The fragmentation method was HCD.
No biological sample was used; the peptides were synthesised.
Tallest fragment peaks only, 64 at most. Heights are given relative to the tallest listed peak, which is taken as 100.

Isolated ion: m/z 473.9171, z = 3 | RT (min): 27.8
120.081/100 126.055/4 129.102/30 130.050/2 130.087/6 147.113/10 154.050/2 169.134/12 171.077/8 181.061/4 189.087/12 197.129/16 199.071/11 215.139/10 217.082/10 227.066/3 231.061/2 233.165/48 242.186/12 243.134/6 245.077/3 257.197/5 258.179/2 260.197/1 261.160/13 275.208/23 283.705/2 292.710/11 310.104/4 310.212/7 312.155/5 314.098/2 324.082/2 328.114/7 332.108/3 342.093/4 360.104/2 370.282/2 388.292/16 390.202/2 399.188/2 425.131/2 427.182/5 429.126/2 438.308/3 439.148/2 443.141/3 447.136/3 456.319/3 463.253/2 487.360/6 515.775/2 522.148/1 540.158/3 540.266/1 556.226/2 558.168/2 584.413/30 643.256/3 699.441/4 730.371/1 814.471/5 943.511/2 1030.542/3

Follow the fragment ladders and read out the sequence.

Precursor record: m/z 473.9171 | charge 3+ | neutral mass 1418.729 Da.

y series read C-terminus first; origin at water plus a proton (19.018):
y1 147.113: +128.095 = K
y2 275.208: +128.095 = K
y3 388.292: +113.084 = L/I
y4 487.360: +99.068 = V
y5 584.413: +97.053 = P
y6 699.441: +115.028 = D
y7 814.471: +115.030 = D
y8 943.511: +129.040 = E
y9 1030.542: +87.031 = S
Gap between the last y ion and the whole peptide (MH+): 389.19 = unidentified residues

Starting from a proton (1.007), the b series reads from the N-terminus:
b2 261.160: +260.153 = possibly F + L/I
b3 390.202: +129.042 = E

Result: [260.153 Da]ESEDDPVLKK, incomplete where a mass is shown. L stands for leucine or isoleucine, which have the same mass.

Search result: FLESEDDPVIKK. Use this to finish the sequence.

260.153 = FL (calculated 260.152)
Calculated mass 1418.729 Da; observed 1418.729 Da.

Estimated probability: 99%
Annotated peaks:
120.081: Imm-F
129.102: y1-H2O
130.087: y1-NH3
147.113: y1
169.134: internal PV-CO
189.087: internal ES-CO
197.129: internal PV
199.071: internal ES-H2O
215.139: internal LE-CO
217.082: internal ES
227.066: internal ED-H2O
231.061: internal DD
233.165: a2
242.186: internal IK
243.134: internal LE
245.077: internal ED
257.197: y2-H2O
258.179: y2-NH3
261.160: b2
275.208: y2
292.710: y5++
310.212: internal PVI
312.155: internal DPV
314.098: internal SED-H2O
328.114: internal DDP
332.108: internal SED
342.093: internal EDD-H2O
360.104: internal EDD
370.282: y3-H2O
388.292: y3
390.202: b3
427.182: internal DDPV
438.308: internal PVIK
447.136: internal SEDD
463.253: y8-H2O++
487.360: y4
515.775: y9++
584.413: y5
699.441: y6
814.471: y7
943.511: y8
1030.542: y9